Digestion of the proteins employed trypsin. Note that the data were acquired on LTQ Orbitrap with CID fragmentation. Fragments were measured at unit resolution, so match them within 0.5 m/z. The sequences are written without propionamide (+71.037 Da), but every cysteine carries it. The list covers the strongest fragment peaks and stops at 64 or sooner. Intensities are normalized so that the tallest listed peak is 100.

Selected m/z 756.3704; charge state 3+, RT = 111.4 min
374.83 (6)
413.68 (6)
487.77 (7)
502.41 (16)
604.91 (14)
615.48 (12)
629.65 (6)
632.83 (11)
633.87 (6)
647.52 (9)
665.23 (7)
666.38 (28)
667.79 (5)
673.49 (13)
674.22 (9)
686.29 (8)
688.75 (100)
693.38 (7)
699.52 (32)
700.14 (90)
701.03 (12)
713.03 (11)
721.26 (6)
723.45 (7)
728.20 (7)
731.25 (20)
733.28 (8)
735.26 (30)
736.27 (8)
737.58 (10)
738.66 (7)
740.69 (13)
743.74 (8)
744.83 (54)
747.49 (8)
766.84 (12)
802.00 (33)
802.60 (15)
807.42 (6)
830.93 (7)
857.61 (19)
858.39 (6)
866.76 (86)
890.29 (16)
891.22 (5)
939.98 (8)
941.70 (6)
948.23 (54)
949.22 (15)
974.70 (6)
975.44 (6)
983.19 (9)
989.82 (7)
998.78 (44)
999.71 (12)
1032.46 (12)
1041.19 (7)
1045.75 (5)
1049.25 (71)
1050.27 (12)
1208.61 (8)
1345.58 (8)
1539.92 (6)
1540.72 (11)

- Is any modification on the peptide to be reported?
  No modification to report.

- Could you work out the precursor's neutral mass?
  A neutral mass of 2266.089 Da follows from (m/z − 1.00728) × 3.

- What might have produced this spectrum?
  GITTYEAADHYAMDIIKAGRA (0.99)

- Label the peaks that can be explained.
  502.41 y5, 604.91 y11^2, 615.48 y6, 647.52 b12^2, 665.23 b6, 666.38 y18^3, 673.49 y12^2, 700.14 y19^3, 713.03 b13^2, 731.25 y13^2, 737.58 y20^3, 766.84 y14^2, 802.00 y15^2, 807.42 b8, 857.61 y16-H2O^2, 866.76 y16^2, 948.23 y17^2, 983.19 b18^2, 998.78 y18^2, 1045.75 y10, 1049.25 y19^2, 1208.61 y11, 1345.58 y12